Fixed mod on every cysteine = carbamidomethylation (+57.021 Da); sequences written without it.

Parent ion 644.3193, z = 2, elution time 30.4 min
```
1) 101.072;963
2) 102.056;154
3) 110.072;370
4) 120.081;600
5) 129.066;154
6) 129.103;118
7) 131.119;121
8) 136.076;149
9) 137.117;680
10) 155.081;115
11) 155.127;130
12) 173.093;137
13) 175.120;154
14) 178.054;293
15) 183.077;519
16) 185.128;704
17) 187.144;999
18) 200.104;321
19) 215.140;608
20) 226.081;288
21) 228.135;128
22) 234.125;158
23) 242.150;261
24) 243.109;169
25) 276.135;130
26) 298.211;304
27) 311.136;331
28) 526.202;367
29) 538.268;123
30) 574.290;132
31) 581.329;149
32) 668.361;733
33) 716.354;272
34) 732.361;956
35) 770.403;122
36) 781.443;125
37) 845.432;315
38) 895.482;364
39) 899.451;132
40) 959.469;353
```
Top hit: EAQNLSAM(+15.99)EIR(+10.01) 99%
Molecular formula: C45[13C]6H88N12[15N]4O20S
Mass error: +5.9 ppm
Protein match: Isoleucine--tRNA ligase, mitochondrial (IARS2, Q9NSE4)
Identified fragments: 101.072: Imm-Q; 102.056: a1; 173.093: a2; 183.077: b2-H2O; 185.128: y1; 298.211: y2; 311.136: b3-H2O; 538.268: b5-H2O; 574.290: y4; 581.329: y5-CH4SO; 668.361: y6-CH4SO; 732.361: y6; 781.443: y7-CH4SO; 895.482: y8-CH4SO

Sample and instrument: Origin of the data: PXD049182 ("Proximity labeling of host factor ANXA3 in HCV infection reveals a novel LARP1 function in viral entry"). Sample conditions: organism: Homo sapiens; hepatitis C virus; strain: Huh7.5; material: cell lysate streptavidin pull-down; extract: biotinylated proteins, streptavidin enrichment, in-gel trypsin digest. The digest was prepared with trypsin. Fragment spectra were generated by HCD and measured on Q Exactive.